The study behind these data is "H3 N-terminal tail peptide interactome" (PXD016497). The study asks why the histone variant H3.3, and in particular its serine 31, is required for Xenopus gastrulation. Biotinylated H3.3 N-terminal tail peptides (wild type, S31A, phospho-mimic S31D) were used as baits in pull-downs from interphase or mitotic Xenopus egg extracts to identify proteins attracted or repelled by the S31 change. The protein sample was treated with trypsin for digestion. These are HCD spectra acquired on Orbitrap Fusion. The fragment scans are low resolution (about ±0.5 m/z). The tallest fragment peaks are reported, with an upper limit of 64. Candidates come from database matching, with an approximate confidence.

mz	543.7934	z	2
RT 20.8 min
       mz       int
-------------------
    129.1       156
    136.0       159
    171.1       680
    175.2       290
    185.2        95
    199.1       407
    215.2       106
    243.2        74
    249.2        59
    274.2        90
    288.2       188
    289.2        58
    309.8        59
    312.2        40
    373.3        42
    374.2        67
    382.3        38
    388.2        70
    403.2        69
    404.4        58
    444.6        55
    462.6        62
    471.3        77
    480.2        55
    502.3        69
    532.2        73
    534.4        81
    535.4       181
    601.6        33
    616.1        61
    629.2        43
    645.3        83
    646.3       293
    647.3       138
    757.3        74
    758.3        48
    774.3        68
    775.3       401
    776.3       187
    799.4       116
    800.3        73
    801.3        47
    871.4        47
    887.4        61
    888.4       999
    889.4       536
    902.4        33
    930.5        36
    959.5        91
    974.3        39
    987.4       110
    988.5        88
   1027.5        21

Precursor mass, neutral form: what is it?
Computed: 1085.572 Da. Method: (m/z − 1.00728) × 2.

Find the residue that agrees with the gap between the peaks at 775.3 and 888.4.
The interval measures 113.1 and matches leucine or isoleucine (L/I), residue mass 113.1.

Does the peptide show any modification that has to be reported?
None to report.

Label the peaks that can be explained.
175.2 → y1
274.2 → y2
403.2 → y3
532.2 → y4
646.3 → y5
775.3 → y6
388.2 → y6²⁺
888.4 → y7
987.4 → y8
199.1 → b2
312.2 → b3
629.2 → y5-NH3
757.3 → y6-H2O
871.4 → y7-NH3
171.1 → a2
647.3 → y5 iso1
776.3 → y6 iso1
889.4 → y7 iso1
988.5 → y8 iso1

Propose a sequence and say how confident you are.
1. VVLENEEVR (confidence 99%)